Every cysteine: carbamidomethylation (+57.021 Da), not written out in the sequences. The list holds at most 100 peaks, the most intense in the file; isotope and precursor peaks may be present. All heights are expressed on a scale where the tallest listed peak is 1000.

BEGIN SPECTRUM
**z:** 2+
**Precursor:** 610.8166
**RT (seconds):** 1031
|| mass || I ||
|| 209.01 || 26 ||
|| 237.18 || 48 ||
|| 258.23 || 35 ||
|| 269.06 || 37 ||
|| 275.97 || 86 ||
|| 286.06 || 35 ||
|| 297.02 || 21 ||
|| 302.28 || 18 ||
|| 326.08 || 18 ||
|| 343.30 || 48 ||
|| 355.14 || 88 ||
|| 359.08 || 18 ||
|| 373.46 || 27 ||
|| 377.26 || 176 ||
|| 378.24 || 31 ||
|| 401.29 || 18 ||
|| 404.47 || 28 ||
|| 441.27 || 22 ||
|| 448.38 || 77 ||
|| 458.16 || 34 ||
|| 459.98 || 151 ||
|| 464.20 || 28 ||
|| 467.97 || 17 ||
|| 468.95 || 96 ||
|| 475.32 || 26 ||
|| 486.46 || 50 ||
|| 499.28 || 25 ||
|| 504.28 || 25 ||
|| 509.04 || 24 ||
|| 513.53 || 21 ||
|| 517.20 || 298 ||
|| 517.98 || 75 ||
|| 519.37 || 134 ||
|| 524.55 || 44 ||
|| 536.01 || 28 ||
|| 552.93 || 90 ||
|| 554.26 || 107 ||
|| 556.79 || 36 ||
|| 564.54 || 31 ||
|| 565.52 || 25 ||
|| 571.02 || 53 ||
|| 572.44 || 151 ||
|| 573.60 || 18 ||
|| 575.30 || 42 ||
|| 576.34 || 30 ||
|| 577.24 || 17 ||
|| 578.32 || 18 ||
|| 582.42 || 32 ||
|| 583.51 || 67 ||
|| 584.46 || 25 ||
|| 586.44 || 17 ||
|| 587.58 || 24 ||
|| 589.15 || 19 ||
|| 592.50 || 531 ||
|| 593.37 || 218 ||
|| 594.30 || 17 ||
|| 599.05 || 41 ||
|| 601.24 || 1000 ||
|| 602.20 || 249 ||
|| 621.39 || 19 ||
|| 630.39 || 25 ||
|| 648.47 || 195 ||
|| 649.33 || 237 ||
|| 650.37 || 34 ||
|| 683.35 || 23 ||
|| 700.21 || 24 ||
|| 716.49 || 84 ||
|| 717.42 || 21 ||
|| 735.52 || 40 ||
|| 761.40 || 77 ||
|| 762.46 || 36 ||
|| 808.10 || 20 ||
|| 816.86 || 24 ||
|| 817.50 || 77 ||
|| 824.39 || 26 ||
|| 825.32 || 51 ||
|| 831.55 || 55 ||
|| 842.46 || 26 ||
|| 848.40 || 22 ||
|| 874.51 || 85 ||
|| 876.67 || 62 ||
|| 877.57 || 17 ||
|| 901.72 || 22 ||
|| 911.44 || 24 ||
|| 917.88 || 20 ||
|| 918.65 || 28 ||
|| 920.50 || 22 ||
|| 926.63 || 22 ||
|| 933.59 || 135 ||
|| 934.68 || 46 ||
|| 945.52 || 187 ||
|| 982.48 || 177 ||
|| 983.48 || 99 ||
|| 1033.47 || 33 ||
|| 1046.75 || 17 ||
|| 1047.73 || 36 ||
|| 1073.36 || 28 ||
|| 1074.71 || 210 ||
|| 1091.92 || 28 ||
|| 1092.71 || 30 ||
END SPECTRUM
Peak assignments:
- y2 +EK, 275.97
- y4 +GA, 404.47
- y5 +A, 475.32
- y6 +P, 572.44
- y7 +Y, 735.52
- b4, 486.46
- b5 +Y, 649.33
- b7 +PA, 817.50
- b8 +G, 874.51
- b9 +A, 945.52
- b10 +E, 1074.71
- y2-18, 258.23
- y6-18, 554.26
- b3-18, 355.14
- y6 isotope, 573.60
- b5 isotope, 650.37
ID: RSEIYPAGAEK
Assignment confidence: 0.99
Modifications: none | Theoretical neutral mass: 1219.6197 Da | Mass error: -0.9 ppm | Explained intensity: 20% | Precursor neutral mass: 1219.619 Da

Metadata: Derived from Verticillium longisporum. Sample conditions: strain: Vl43; material: culture supernatant (exoproteome); medium: simulated xylem medium; time: 4 days in test medium after 4 days pre-culture. The digest was prepared with trypsin. Recorded with CID fragmentation (instrument: LTQ Orbitrap Velos). Fragments were measured at unit resolution, so match them within 0.5 m/z.